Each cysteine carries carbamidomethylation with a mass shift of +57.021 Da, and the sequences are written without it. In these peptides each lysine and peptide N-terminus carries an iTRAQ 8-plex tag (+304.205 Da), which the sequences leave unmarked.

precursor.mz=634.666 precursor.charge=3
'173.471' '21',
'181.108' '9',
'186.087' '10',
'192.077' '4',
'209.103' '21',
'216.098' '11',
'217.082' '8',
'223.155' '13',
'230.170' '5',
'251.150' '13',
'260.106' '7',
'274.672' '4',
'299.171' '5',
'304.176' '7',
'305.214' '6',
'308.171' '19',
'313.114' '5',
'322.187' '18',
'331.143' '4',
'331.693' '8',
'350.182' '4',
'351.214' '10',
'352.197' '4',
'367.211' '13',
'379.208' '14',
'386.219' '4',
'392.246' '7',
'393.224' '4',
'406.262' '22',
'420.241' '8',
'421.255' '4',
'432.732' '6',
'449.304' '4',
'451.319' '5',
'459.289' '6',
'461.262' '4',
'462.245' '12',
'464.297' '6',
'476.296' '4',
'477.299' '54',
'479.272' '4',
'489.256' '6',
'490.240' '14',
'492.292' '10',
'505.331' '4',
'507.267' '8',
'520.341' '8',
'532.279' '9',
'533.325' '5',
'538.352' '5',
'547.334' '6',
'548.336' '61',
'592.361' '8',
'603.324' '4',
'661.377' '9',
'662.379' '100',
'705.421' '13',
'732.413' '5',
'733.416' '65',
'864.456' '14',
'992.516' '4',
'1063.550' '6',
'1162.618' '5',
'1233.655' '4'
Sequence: TAANAMQAVAHIANQS
Confidence: confident, 99%
Other possibilities: n/a
Modifications: only the fixed ones | Molecular formula: C72[13C]7H132N25[15N]O26S | Theoretical neutral mass: 1900.9732 Da | Intensity explained: 70% | Bonds covered: 11 of 15 | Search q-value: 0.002 | Measured neutral mass: 1900.976 Da | Peptide ends: one end was not made by the enzyme
Annotation:
y5 532.279
b1 406.262
b2 477.299
b3 548.336
b4 662.379
b5 733.416
b6 864.456
b7 992.516
b8 1063.550
b9 1162.618
b10 1233.655
y2-H2O 216.098
y2-NH3 217.082
b2-H2O 459.289
a2 449.304
a3 520.341
a5 705.421
internal AH-CO 181.108
internal AN 186.087
internal AH 209.103
internal HI-CO 223.155
internal HI 251.150
internal MQ 260.106
internal QAV 299.171
internal VAH 308.171
internal AHI 322.187
internal AMQ 331.143
internal AVAH 379.208
internal AHIA 393.224
internal VAHI 421.255
tag ion 305.214

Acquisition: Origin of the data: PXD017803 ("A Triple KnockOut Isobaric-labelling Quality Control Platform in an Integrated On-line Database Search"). Sample species: Saccharomyces cerevisiae. The proteins were cleaved with trypsin. The experiment used HCD for fragmentation.